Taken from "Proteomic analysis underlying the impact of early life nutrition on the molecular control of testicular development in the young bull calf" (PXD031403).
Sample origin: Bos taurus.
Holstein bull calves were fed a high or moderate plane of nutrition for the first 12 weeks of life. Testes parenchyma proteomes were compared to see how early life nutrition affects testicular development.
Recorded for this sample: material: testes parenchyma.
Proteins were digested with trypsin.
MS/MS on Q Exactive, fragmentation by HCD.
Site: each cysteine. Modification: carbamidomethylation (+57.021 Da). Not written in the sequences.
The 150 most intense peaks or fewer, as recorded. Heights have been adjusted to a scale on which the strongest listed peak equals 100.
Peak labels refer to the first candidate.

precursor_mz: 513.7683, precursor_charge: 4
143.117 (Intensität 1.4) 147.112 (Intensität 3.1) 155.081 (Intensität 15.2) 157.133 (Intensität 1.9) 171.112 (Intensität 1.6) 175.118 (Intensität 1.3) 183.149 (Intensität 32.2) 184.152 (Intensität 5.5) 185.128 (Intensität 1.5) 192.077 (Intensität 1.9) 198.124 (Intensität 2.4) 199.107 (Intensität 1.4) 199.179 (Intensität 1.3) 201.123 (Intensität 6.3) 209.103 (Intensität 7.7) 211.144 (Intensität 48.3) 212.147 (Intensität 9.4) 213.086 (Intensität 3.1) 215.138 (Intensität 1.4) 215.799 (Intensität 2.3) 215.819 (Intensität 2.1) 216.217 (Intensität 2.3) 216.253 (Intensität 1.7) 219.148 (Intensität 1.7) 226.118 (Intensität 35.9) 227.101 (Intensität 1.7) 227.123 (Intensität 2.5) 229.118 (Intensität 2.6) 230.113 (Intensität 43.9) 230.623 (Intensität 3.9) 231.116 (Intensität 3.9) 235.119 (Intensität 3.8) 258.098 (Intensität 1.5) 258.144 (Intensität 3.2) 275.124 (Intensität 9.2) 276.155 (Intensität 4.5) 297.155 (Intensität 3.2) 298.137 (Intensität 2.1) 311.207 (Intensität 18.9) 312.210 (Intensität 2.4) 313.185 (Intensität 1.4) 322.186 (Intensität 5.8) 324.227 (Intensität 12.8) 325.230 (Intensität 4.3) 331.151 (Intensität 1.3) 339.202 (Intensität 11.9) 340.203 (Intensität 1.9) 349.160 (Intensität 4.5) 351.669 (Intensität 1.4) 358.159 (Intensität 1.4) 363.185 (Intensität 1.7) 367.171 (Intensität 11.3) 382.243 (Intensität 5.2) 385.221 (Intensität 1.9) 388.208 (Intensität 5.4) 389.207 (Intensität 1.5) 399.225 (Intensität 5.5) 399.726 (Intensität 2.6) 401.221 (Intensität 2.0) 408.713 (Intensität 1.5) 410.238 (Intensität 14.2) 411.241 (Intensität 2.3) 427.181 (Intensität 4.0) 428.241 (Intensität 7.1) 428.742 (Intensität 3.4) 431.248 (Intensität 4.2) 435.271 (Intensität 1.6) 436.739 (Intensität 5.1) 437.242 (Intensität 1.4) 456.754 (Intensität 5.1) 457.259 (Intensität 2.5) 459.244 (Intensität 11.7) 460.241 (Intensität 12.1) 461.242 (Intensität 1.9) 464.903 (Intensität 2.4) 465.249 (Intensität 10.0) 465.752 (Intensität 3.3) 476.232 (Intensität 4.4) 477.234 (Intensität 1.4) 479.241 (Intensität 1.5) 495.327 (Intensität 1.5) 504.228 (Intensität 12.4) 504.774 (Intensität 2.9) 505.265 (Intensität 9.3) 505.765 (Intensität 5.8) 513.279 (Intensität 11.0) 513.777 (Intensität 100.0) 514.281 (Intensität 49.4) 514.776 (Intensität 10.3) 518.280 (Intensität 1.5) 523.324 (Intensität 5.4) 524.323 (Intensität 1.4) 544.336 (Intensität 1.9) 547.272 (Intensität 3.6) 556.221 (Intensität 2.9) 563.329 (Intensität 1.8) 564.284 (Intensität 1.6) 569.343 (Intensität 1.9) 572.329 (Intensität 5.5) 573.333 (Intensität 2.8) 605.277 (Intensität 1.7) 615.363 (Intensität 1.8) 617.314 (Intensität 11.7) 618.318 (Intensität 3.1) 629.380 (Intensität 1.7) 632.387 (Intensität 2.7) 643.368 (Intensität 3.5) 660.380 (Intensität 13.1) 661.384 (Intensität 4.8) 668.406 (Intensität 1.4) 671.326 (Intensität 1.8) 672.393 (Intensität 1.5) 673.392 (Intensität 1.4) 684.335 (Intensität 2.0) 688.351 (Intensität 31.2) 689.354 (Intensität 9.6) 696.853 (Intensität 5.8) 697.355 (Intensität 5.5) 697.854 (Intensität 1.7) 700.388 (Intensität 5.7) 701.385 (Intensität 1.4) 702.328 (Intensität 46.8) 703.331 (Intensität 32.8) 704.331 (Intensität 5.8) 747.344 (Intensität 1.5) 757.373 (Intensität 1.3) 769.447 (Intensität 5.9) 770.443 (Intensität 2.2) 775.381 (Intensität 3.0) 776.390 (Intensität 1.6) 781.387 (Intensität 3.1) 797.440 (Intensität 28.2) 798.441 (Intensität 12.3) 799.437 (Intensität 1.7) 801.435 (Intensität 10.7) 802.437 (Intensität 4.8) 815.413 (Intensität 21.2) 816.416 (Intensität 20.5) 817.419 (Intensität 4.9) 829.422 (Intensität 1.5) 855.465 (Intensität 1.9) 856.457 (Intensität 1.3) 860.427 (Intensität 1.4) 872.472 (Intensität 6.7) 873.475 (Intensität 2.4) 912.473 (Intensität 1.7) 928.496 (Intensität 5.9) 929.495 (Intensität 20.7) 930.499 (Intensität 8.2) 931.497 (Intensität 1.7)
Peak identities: 147.112 y(1) +K, 276.155 y(2) +E, 363.185 y(3) +S, 460.241 y(4) +P, 230.623 y(4)^2, 547.272 y(5) +S, 775.381 y(7) +DL, 209.103 b(2) +AH, 322.186 b(3) +I, 435.271 b(4) +L, 829.422 b(7) +EQH, 696.853 b(12)^2, 464.903 b(12)^3, 258.144 y(2)-H2O, 757.373 y(7)-H2O, 801.435 a(7), 461.242 y(4)+i, 697.355 b(12)^2+i, 697.854 b(12)^2+2i, 776.390 y(7)+i, 802.437 a(7)+i
Rank 1: AHILEQHPHTLDLSPSEK (highly likely)
Calculated monoisotopic mass: 2051.0436 Da
Cleavages seen: 11 of 17
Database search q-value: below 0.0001
Protein: Spindlin interactor and repressor of chromatin binding (SPINDOC, A0AAA9TQY3)
Protein positions: 108-125
Neutral mass: 2051.044 Da